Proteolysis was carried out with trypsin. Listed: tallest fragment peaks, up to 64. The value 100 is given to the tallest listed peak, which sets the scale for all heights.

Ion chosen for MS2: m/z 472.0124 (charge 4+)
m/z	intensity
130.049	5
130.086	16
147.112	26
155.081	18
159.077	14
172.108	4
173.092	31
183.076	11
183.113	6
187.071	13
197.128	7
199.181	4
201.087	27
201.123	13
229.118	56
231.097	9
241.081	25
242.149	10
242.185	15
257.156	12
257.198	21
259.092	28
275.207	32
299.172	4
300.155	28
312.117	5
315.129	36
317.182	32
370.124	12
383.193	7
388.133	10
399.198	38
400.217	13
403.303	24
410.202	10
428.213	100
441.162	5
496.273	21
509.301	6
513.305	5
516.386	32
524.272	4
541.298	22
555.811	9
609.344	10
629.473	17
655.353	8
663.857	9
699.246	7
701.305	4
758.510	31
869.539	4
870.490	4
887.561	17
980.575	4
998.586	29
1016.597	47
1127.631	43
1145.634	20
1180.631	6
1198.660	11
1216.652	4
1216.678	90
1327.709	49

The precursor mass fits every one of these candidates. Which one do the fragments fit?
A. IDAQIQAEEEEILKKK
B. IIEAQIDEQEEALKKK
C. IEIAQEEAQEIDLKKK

Final answer: A, IDAQIQAEEEEILKKK.

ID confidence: 99%
Labelled peaks: {"y1 +K": 147.112, "y2 +K": 275.207, "y3 +K": 403.303, "y4 +L": 516.386, "y5 +I": 629.473, "y6 +E": 758.510, "y7 +E": 887.561, "y8 +E": 1016.597, "y9 +E": 1145.634, "y10 +A": 1216.678, "b2 +ID": 229.118, "b3 +A": 300.155, "b4 +Q": 428.213, "b5 +I": 541.298, "y1-17": 130.086, "y2-18": 257.198, "y7-18": 869.539, "y8-18": 998.586, "y9-18": 1127.631, "y10-18": 1198.660, "y11-17": 1327.709, "b4-18": 410.202, "b5-17": 524.272, "a2": 201.123, "a4": 400.217, "a5": 513.305, "int. DA-28": 159.077, "int. AE-28": 173.092, "int. AE-18": 183.076, "int. DA": 187.071, "int. AE": 201.087, "int. EE-28": 231.097, "int. EE-18": 241.081, "int. QI": 242.149, "int. LK": 242.185, "int. EE": 259.092, "int. DAQ": 315.129, "int. EEE-18": 370.124, "int. EEE": 388.133}